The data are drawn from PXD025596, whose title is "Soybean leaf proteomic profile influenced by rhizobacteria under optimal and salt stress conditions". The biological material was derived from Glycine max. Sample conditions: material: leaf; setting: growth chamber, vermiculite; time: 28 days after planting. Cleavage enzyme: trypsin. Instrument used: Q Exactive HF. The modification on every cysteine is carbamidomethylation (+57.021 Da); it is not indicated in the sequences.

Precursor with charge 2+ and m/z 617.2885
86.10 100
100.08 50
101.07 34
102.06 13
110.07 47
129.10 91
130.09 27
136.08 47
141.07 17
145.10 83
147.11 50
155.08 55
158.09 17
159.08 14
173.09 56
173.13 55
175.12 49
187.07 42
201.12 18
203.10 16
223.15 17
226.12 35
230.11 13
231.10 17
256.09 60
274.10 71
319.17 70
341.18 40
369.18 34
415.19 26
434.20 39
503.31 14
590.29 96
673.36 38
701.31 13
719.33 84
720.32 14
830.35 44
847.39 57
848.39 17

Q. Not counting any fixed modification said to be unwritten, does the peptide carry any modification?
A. No reportable modification.

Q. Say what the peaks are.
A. 86.10 is imm(L/I) | 101.07 is imm(Q) | 102.06 is imm(E) | 158.09 is y(1)-NH3 | 159.08 is a(2) | 173.13 is int(SL-CO) | 175.12 is y(1) | 187.07 is b(2) | 201.12 is int(SL) | 256.09 is b(3)-H2O | 274.10 is b(3) | 319.17 is y(3) | 369.18 is b(4)-H2O | 415.19 is y(8)-H2O 2+ | 434.20 is y(4) | 590.29 is y(6) | 701.31 is b(7) | 719.33 is y(7) | 847.39 is y(8)

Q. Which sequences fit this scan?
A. ADSLQEGVDSGR
Probability correct: 99%

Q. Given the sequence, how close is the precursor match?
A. m/z (calc) = 617.2889; error = -0.7 ppm.

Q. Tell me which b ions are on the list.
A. b2, b3 and b7.

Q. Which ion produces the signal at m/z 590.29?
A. The peak at m/z 590.29 comes from y(6), that is, the last 6 residues (GVDSGR), charge 1+.